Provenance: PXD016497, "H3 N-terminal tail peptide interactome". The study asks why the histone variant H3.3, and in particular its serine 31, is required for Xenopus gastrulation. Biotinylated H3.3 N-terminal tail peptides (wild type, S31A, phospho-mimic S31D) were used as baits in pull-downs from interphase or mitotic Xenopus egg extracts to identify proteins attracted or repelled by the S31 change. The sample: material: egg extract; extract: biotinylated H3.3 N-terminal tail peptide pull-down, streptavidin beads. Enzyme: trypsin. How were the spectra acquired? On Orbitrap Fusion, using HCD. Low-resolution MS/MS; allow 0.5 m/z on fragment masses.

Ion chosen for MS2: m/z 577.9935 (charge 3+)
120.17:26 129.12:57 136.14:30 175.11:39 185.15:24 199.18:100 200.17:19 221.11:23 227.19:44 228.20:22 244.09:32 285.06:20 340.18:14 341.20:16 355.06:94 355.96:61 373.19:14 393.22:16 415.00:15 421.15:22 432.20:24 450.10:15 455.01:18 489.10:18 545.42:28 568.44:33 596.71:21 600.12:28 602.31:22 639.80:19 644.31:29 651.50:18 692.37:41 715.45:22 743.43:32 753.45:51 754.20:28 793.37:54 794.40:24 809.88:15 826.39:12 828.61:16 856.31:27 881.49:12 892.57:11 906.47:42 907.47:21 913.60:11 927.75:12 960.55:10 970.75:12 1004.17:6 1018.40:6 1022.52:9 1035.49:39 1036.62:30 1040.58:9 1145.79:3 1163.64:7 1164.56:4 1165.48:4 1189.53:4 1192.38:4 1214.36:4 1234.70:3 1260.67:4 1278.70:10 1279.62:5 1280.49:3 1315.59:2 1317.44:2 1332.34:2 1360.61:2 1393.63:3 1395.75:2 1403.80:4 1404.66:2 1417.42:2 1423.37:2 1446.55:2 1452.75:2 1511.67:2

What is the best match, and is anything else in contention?
- LIINDKEITIFQER: high, 99%

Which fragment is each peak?
175.11 = y1 +R | 432.20 = y3 +QE | 692.37 = y5 +IF | 793.37 = y6 +T | 906.47 = y7 +I | 1035.49 = y8 +E | 1163.64 = y9 +K | 1278.70 = y10 +D | 639.80 = y10²⁺ | 753.45 = y12²⁺ +IN | 809.88 = y13²⁺ +I | 227.19 = b2 +LI | 340.18 = b3 +I | 826.39 = b7 | 1040.58 = b9 +IT | 1260.67 = y10-H2O | 568.44 = b10-H2O²⁺ | 199.18 = a2 | 120.17 = immonium F | 794.40 = y6 isotope | 907.47 = y7 isotope | 1036.62 = y8 isotope | 1164.56 = y9 isotope | 1279.62 = y10 isotope

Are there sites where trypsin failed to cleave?
Yes: after K6 (1 in all).

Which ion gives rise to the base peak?
Ion a2 is the peak at m/z 199.18: the first 2 residues (LI), charge 1+, minus CO.

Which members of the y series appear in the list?
y1, y3, y5, y6, y7, y8, y9, y10, y12 and y13.